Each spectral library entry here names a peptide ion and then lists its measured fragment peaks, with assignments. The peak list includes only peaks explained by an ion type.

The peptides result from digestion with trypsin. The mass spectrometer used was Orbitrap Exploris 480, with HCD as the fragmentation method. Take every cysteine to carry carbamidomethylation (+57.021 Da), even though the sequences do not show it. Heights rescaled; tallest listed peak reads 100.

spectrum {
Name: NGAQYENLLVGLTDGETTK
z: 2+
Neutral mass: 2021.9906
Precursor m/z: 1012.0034
MZ, rel_int, ion
101.071, 7, immonium Q
129.102, 3, y1-H2O
147.113, 6, y1
172.072, 19, b2
215.114, 5, a3
226.081, 7, b3-NH3
243.108, 29, b3
248.160, 4, y2
349.208, 9, y3
354.140, 6, b4-NH3
371.166, 19, b4
517.204, 6, b5-NH3
534.230, 8, b5
535.279, 17, y5
646.251, 4, b6-NH3
650.295, 10, y6
663.272, 6, b6
751.343, 26, y7
760.284, 8, b7-NH3
864.427, 11, y8
873.375, 17, b8-NH3
890.401, 15, b8
903.441, 5, y9-H2O
921.451, 100, y9
986.467, 9, b9-NH3
1003.491, 12, b9
1020.519, 58, y10
1085.527, 4, b10-NH3
1102.552, 4, b10
1133.606, 48, y11
1246.685, 14, y12
1360.729, 25, y13
1472.764, 4, y14-NH3
1489.778, 20, y14
1652.852, 16, y15
1780.884, 4, y16
}
Confidence in the match: 99%

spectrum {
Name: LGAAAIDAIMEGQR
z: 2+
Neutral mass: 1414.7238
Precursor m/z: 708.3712
MZ, rel_int, ion
102.055, 15, immonium E
143.118, 7, a2
171.112, 21, b2
175.119, 7, y1
200.103, 8, int GAA
242.149, 28, b3
271.140, 22, int GAAA
285.190, 9, a4
313.187, 15, b4
356.229, 17, a5
360.198, 10, y3
384.224, 25, b5
489.243, 7, y4
620.281, 23, y5
699.356, 8, parent-H2O²⁺
733.366, 20, y6
796.458, 11, b9
804.403, 30, y7
919.434, 100, y8
1032.514, 57, y9
1103.553, 43, y10
1174.592, 17, y11
}
Confidence in the match: 99%

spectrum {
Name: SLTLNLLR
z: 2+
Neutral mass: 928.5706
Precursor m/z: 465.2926
MZ, rel_int, ion
173.128, 98, a2
175.119, 12, y1
201.123, 29, b2
284.160, 8, b3-H2O
288.203, 5, y2
302.171, 6, b3
311.172, 6, int TLN-H2O
329.182, 16, int TLN
356.229, 9, y6-H2O²⁺
401.287, 6, y3
456.289, 7, parent-H2O²⁺
515.330, 37, y4
628.416, 29, y5
729.462, 100, y6
}
Confidence in the match: 99%